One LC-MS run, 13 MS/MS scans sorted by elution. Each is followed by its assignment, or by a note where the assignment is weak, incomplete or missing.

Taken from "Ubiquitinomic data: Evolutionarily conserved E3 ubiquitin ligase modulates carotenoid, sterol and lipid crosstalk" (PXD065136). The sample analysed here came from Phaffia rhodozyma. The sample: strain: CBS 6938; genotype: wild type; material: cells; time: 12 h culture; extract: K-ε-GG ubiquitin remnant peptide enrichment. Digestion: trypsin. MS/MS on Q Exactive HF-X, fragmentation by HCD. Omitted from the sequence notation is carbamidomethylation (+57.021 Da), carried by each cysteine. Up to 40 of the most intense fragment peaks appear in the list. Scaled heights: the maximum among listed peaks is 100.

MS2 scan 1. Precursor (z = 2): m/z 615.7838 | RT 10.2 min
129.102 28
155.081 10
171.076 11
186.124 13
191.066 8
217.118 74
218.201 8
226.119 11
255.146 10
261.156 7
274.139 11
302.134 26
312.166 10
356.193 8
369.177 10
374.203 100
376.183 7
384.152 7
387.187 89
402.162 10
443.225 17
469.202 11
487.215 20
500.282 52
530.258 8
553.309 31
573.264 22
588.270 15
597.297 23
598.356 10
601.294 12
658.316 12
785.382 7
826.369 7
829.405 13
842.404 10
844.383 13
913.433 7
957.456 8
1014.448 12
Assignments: -
Best match: no reliable match

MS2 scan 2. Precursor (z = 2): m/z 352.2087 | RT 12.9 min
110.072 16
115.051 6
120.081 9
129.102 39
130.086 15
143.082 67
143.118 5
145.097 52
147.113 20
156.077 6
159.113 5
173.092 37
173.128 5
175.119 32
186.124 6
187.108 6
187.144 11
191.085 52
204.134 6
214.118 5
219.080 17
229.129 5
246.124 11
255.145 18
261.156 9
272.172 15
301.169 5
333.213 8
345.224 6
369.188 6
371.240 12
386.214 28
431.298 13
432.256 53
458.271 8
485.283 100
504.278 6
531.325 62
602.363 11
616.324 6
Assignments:
175.12 y1
345.22 y3
432.26 y4
531.33 y5
602.36 y6
173.09 b2
229.13 y2-NH3
145.10 a2
Best match: TAVSVAR (90%)
Matched intensity: 32% | Cleavages seen: 5 of 6

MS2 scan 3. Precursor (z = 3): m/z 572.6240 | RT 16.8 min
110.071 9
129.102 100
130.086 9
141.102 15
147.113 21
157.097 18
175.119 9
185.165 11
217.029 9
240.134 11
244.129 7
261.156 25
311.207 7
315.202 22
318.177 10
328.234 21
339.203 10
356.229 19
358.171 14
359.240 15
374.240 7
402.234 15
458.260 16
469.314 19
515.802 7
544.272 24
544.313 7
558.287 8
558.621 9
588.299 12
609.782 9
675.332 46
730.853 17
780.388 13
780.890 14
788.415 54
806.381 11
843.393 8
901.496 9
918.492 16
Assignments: -
Best match: not identified

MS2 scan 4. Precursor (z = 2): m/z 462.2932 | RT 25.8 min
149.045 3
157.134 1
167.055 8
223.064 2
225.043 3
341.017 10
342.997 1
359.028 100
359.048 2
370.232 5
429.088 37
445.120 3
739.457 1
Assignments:
739.46 y6
370.23 y6++
157.13 a2
Best match: AIPITRPR (50%)

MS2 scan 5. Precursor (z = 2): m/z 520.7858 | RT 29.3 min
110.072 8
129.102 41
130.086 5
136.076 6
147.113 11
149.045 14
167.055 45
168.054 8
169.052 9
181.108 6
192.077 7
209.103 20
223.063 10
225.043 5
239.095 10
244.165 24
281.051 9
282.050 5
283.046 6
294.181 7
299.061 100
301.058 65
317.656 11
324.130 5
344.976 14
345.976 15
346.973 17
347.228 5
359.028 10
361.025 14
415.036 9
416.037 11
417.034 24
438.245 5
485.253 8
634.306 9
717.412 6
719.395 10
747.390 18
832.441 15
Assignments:
294.18 y2
634.31 b6
317.66 b6++
747.39 b7
438.25 b8++
719.40 a7
110.07 imm H
Best match: GDRPHALKF (45%)

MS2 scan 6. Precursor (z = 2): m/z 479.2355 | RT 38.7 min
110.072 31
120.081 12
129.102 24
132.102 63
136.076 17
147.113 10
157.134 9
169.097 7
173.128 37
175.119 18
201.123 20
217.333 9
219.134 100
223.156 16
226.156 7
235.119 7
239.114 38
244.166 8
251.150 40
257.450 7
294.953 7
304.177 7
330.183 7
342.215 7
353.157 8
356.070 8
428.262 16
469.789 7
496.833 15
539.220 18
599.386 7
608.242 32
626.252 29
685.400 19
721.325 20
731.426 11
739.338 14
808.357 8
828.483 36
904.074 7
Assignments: -
Best match: not identified

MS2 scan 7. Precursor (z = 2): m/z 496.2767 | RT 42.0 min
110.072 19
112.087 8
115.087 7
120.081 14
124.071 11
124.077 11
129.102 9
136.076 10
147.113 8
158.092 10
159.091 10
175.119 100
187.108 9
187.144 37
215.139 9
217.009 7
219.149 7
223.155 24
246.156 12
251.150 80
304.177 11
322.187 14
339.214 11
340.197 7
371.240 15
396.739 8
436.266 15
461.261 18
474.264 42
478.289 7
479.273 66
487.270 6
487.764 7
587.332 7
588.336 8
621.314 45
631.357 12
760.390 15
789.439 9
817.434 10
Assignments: -
Best match: unassigned

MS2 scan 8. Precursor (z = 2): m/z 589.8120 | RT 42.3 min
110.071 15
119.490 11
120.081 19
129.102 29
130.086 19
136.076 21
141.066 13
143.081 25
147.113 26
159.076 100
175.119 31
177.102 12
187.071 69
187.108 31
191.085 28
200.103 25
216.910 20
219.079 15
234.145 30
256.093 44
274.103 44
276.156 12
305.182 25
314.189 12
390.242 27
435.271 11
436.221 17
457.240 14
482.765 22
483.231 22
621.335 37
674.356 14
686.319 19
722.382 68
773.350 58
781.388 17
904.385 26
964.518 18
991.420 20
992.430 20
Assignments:
175.12 y1
435.27 y3
621.34 y5
722.38 y6
964.52 y7
482.77 y7++
457.24 b3
187.11 a2
120.08 imm F
Best match: DVK[+114.0429]TGEIFR (90%)
Matched intensity: 23% | Cleavages seen: 5 of 8
Probable co-eluting peptide: DASMSSYMASK, 2+, precursor 589.25. Ions: y1 147.11, b2 187.07, y2 234.15, b3 274.10, y3 305.18, y4 436.22, y6 686.32, y7 773.35, y8 904.39, y9 991.42

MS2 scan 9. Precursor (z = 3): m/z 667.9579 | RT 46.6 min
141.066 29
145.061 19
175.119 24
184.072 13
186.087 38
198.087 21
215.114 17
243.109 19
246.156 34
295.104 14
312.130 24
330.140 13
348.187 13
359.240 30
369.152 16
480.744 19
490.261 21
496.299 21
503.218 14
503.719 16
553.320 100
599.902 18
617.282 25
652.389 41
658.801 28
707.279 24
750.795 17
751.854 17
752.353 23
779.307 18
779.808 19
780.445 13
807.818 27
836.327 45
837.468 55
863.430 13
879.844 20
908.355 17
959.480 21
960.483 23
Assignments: -
Best match: none found

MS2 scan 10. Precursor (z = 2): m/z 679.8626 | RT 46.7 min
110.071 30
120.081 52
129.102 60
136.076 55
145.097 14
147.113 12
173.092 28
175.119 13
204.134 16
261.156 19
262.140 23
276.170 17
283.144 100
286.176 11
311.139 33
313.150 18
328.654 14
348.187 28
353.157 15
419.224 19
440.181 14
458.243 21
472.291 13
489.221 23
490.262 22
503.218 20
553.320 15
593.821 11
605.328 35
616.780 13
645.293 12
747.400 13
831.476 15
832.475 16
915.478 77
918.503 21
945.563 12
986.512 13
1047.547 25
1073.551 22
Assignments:
175.12 y1
915.48 y7
458.24 y7++
986.51 y8
1073.55 y9
593.82 y10++
173.09 b2
286.18 b3
145.10 a2
Best match: TALSAPWNTNKR (90%)
Matched intensity: 21% | Cleavages seen: 5 of 11

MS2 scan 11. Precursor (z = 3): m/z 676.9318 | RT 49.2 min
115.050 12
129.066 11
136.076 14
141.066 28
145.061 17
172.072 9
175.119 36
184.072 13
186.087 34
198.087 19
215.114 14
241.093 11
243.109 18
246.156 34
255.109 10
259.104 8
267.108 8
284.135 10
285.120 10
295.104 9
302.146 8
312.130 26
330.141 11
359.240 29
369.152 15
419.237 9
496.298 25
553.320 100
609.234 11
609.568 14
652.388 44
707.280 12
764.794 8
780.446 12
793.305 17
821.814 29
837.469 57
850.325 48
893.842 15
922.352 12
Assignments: -
Best match: unknown

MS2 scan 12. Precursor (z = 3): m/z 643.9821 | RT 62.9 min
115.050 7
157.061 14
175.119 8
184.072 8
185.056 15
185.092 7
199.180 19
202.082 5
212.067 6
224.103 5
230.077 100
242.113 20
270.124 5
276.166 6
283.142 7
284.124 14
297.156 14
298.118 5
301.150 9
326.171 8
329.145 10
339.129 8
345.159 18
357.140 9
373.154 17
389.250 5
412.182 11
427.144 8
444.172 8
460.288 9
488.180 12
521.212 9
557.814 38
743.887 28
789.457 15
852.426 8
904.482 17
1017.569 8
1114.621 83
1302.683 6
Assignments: -
Best match: unidentified

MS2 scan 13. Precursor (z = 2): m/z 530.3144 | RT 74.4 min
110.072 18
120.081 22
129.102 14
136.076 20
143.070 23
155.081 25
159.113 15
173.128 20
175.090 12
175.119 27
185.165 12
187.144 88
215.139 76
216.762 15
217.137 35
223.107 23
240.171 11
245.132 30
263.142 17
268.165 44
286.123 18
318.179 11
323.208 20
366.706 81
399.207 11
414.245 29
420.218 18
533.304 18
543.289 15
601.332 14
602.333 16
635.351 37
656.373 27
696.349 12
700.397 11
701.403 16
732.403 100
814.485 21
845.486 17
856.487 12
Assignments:
175.12 y1
635.35 y5
318.18 y5++
732.40 y6
366.71 y6++
845.49 y7
215.14 b2
414.25 y7-H2O++
187.14 a2
136.08 imm Y
Best match: TLLPPSYLR (75%)